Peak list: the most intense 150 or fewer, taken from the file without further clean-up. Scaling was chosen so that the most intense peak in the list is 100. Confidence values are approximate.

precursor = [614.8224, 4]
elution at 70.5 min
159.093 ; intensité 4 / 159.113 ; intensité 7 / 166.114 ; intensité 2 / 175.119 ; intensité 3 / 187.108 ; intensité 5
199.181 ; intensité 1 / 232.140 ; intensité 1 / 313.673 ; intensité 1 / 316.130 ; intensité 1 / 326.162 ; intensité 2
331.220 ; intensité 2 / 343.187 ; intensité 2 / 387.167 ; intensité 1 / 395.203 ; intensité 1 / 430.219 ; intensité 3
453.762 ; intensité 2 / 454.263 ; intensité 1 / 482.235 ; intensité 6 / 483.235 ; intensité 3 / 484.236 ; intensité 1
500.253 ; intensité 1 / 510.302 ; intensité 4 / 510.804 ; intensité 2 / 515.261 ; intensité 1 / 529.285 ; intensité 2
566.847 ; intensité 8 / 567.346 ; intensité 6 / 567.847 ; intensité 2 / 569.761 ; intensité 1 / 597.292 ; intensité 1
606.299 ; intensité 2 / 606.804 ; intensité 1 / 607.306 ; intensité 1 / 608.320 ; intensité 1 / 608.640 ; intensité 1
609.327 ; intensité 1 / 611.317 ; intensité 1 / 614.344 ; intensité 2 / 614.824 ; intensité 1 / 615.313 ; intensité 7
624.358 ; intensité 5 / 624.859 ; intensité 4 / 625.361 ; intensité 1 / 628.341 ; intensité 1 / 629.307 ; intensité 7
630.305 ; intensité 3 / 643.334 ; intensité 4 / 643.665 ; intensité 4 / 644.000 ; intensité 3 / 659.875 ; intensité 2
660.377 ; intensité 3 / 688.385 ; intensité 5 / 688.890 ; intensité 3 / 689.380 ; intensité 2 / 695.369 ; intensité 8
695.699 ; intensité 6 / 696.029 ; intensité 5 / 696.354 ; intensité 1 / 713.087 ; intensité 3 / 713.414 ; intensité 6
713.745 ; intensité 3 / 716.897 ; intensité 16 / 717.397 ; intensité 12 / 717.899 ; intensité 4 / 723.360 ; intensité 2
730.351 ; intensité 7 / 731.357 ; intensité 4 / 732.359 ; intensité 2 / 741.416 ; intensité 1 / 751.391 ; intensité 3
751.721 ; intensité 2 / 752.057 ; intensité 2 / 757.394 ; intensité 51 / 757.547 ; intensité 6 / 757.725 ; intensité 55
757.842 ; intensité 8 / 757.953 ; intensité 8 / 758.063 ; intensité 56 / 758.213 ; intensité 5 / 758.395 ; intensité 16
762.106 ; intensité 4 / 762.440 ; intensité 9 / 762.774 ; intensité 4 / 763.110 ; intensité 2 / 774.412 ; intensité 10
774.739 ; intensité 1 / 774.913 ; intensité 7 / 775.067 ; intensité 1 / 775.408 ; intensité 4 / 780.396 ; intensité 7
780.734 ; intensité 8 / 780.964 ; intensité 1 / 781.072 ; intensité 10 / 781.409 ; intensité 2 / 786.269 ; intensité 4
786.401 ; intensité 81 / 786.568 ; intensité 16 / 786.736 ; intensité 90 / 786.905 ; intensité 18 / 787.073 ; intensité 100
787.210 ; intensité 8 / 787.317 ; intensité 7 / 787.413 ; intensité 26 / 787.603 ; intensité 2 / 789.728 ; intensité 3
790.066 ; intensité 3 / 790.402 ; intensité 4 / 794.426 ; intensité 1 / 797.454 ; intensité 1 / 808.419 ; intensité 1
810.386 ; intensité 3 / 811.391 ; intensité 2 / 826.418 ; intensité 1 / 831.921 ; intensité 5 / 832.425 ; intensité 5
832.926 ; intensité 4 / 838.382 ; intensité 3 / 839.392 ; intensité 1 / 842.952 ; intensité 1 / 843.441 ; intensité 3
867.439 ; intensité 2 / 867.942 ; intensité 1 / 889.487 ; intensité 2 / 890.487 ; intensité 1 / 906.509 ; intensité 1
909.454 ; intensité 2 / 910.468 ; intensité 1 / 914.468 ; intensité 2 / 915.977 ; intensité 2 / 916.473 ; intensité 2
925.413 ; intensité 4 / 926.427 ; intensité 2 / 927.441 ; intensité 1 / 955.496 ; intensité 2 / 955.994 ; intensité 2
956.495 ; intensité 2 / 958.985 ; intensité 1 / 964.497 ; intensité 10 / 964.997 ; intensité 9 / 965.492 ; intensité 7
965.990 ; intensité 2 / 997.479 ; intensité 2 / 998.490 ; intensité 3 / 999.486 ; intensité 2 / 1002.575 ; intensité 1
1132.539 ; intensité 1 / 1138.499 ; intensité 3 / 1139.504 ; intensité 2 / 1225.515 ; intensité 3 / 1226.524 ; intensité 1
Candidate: VSWRPPADDGGADILGYILERR 0.99
Chemical formula: C109H170N32O33
Calculated mass: 2455.2608 Da
Precursor error: -0.1 ppm
Explained intensity: 72%
Backbone bonds with an ion: 17 of 21
From protein: Titin (Ttn, A2ASS6)
Location: 32036-32057
Species: Mus musculus
Precursor neutral mass: 2455.260 Da
Matched peaks:
imm. W 159.093
a2+ 159.113
y2++ 166.114
y1+ 175.119
b2+ 187.108
b5++ 313.673
y2+ 331.220
int WR 343.187
int SWR 430.219
y7++ 453.762
y7++ M+1 454.263
y8++ 510.302
y8++ M+1 510.804
b4+ 529.285
y9++ 566.847
y9++ M+1 567.346
y9++ M+2 567.847
b11++ 569.761
b5-H2O+ 608.320
b5-H2O+ M+1 609.327
p++++ 614.824
y10++ 624.358
y10++ M+1 624.859
y10++ M+2 625.361
y18+++ 643.334
y18+++ M+1 643.665
y18+++ M+2 644.000
y11++ 659.875
y11++ M+1 660.377
y12++ 688.385
y12++ M+1 688.890
y19+++ 695.369
y19+++ M+1 695.699
y19+++ M+2 696.029
y13++ 716.897
y13++ M+1 717.397
y13++ M+2 717.899
y20+++ 757.394
y20+++ M+1 757.725
y20+++ M+2 758.063
y20+++ M+3 758.395
y14++ 774.412
y14++ M+1 774.913
y14++ M+2 775.408
y21+++ 786.401
y21+++ M+1 786.736
y21+++ M+2 787.073
y21+++ M+3 787.413
b7+ 794.426
y15++ 831.921
y15++ M+1 832.425
y15++ M+2 832.926
y16++ 867.439
y16++ M+1 867.942
y7-NH3+ 889.487
y7-NH3+ M+1 890.487
y7+ 906.509
b8+ 909.454
y17++ 915.977
y17++ M+1 916.473
y18-H2O++ 955.496
y18-H2O++ M+1 955.994
y18-H2O++ M+2 956.495
y18++ 964.497
y18++ M+1 964.997
y18++ M+2 965.492
y18++ M+3 965.990
y8-NH3+ 1002.575

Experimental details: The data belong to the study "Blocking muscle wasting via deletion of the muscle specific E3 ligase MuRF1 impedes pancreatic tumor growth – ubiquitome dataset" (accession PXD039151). Sample organism: Mus musculus. Sample conditions: material: tibialis anterior muscle (pooled); extract: diGly (K-ε-GG) ubiquitin remnant peptide enrichment. The proteins underwent trypsin digestion. Peptides were fragmented with HCD and the spectra were recorded on Orbitrap Fusion Lumos.